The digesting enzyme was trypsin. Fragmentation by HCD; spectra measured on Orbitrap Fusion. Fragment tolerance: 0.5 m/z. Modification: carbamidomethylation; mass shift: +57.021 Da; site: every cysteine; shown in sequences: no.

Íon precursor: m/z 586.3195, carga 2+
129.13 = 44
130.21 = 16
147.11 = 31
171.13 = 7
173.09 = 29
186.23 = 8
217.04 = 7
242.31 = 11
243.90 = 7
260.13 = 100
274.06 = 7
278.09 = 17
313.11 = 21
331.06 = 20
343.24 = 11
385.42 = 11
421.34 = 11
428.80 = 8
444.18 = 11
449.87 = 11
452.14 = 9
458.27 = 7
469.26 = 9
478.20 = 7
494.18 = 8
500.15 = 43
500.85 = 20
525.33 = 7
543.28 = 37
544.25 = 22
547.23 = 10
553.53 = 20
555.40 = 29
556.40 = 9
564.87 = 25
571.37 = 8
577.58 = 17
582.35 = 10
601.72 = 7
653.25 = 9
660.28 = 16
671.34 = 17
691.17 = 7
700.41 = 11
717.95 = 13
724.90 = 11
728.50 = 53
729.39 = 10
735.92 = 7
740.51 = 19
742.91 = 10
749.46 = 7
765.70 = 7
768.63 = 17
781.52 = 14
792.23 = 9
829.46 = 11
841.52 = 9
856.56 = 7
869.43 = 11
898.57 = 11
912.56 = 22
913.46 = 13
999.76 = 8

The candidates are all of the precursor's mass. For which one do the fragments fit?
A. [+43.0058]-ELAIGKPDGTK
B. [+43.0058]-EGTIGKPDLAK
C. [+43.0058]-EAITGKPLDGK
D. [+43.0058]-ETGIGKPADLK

(D)
How many b and y ions match? 5 for A, 13 for B, 7 for C and 17 for D.

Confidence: probable, 90%
Labelled peaks: 147.11 (y1), 260.13 (y2), 543.28 (y5), 671.34 (y6), 728.50 (y7), 841.52 (y8), 421.34 (y8^2), 898.57 (y9), 449.87 (y9^2), 500.15 (y10^2), 173.09 (b1), 274.06 (b2), 331.06 (b3), 444.18 (b4), 129.13 (y1-H2O), 525.33 (y5-H2O), 313.11 (b3-H2O), 577.58 (precursor-H2O^2), 729.39 (y7+i)